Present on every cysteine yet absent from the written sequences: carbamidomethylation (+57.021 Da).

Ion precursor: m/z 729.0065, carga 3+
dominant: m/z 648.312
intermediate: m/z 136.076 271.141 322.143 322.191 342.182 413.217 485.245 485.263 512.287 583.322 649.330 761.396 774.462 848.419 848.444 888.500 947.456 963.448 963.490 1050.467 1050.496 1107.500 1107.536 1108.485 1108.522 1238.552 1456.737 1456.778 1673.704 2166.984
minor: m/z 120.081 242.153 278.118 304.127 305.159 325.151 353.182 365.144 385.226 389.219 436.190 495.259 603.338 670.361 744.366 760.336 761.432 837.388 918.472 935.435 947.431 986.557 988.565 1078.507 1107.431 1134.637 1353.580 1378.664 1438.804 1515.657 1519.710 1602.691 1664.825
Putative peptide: AAQAAVASYNMGSDSLYYFR (almost certain)
Modified residues: none
Mass error: +1.4 ppm
Bonds covered: 15 of 19
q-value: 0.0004
Protein's organism: Mus musculus
Stretches of unproven order: A1-Q3, Y9-N10, F19-R20
Fragment annotation: imm(F) 120.081 | imm(Y) 136.076 | int AAV 242.153 | b_3 271.141 | y_2-NH3 305.159 | y_2 322.191 | b_4-NH3 325.151 | b_4 342.182 | int SYN 365.144 | b_5 413.217 | y_3 485.245 | b_6-NH3 495.259 | b_6 512.287 | b_7 583.322 | y_4 648.312 | b_8 670.361 | y_5-NH3 744.366 | y_5 761.396 | y_6 848.419 | b_10 947.456 | y_7 963.448 | y_8 1050.496 | b_11 1078.507 | y_9 1107.500 | y_10 1238.552 | y_12 1515.657 | b_16-H2O 1519.710 | y_13 1602.691 | y_14 1673.704

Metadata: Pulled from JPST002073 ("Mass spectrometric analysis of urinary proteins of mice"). Organism(s): Mus musculus. Protease: trypsin. Data were collected on TripleTOF 5600.